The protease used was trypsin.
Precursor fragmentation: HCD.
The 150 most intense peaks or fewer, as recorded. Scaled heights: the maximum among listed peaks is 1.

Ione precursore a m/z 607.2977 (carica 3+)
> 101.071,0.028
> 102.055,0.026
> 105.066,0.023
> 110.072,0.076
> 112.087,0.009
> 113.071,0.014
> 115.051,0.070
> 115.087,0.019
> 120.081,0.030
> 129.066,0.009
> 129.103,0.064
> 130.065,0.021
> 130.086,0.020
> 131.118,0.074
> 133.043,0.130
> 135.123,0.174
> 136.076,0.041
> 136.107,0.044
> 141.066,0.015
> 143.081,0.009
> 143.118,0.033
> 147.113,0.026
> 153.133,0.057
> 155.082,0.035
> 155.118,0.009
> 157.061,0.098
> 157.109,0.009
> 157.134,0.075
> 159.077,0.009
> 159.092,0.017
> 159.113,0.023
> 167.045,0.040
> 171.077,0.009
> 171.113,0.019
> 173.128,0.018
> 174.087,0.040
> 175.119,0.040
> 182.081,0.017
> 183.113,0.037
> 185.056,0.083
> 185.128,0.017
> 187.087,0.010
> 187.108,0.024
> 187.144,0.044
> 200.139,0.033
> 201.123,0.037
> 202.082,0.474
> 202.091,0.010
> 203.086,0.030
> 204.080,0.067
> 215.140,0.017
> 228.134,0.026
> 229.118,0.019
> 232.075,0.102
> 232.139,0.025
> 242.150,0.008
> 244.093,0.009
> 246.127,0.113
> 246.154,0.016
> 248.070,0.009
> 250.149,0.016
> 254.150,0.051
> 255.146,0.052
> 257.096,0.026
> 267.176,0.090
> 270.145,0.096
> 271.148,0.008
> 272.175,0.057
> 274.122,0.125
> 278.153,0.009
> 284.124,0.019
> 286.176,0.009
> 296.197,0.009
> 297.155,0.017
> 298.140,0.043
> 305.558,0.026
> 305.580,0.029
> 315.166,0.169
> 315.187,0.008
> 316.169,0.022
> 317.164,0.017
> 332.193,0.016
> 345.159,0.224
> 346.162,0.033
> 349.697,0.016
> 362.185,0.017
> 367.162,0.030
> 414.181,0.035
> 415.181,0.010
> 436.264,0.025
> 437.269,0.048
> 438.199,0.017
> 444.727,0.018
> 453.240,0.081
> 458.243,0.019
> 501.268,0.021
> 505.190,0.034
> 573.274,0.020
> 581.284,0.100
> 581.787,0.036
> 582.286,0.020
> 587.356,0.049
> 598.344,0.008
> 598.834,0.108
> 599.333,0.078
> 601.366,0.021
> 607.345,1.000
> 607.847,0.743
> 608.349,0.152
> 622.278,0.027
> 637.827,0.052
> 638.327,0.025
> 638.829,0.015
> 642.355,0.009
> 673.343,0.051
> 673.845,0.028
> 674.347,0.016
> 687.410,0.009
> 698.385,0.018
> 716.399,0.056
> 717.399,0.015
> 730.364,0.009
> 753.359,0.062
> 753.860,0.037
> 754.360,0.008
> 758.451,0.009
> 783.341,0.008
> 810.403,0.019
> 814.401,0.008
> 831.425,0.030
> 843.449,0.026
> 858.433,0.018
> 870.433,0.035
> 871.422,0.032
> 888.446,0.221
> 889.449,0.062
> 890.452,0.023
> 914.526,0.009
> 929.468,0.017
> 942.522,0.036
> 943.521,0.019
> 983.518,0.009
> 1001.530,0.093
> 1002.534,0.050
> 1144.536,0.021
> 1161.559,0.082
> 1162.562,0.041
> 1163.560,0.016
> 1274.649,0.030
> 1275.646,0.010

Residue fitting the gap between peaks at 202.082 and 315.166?
Here the gap is 113.084, a match for leucine or isoleucine (L/I) with its residue mass of 113.084.

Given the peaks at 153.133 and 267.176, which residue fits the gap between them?
The gap comes to 114.043. The residue that fits is asparagine (N), residue mass 114.043.

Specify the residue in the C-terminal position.
That is lysine (K).

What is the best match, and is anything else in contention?
SNLC[Carbamidomethyl]ALC[Carbamidomethyl]IGDEK[Label:13C(6)]GENK[Label:13C(6)] - 0.99

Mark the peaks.
153.133	y_1
267.176	y_2
453.240	y_4
587.356	y_5
716.399	y_6
831.425	y_7
888.446	y_8
444.727	y_8^2+
1001.530	y_9
501.268	y_9^2+
1161.559	y_10
581.284	y_10^2+
1274.649	y_11
637.827	y_11^2+
673.343	y_12^2+
753.359	y_13^2+
202.082	b_2
315.166	b_3
135.123	y_1-H2O
136.107	y_1-NH3
250.149	y_2-NH3
698.385	y_6-H2O
349.697	y_6-H2O^2+
814.401	y_7-NH3
870.433	y_8-H2O
871.422	y_8-NH3
983.518	y_9-H2O
1144.536	y_10-NH3
185.056	b_2-NH3
297.155	b_3-H2O
298.140	b_3-NH3
174.087	a_2
143.118	internal-IG-CO
157.134	internal-AL-CO
171.113	internal-IG
185.128	internal-AL
200.139	internal-NL-CO
204.080	internal-C[Carbamidomethyl]A-CO
228.134	internal-NL
232.075	internal-C[Carbamidomethyl]A
244.093	internal-EN
246.127	internal-LC[Carbamidomethyl]-CO
274.122	internal-LC[Carbamidomethyl]
345.159	internal-LC[Carbamidomethyl]A
415.181	internal-IGDE
458.243	internal-LC[Carbamidomethyl]AL
505.190	internal-C[Carbamidomethyl]ALC[Carbamidomethyl]
102.055	immonium E
133.043	immonium C(cam)
203.086	b_2 iso1
316.169	b_3 iso1
346.162	internal-LC[Carbamidomethyl]A iso1
581.787	y_10^2+ iso1
582.286	y_10^2+ iso2
638.327	y_11^2+ iso1
638.829	y_11^2+ iso2
673.845	y_12^2+ iso1
674.347	y_12^2+ iso2
717.399	y_6 iso1
753.860	y_13^2+ iso1
754.360	y_13^2+ iso2
889.449	y_8 iso1
890.452	y_8 iso2
1002.534	y_9 iso1
1162.562	y_10 iso1
1163.560	y_10 iso2
1275.646	y_11 iso1

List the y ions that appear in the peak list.
y1, y2, y4, y5, y6, y7, y8, y9, y10, y11, y12 and y13.

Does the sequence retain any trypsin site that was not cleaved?
None present.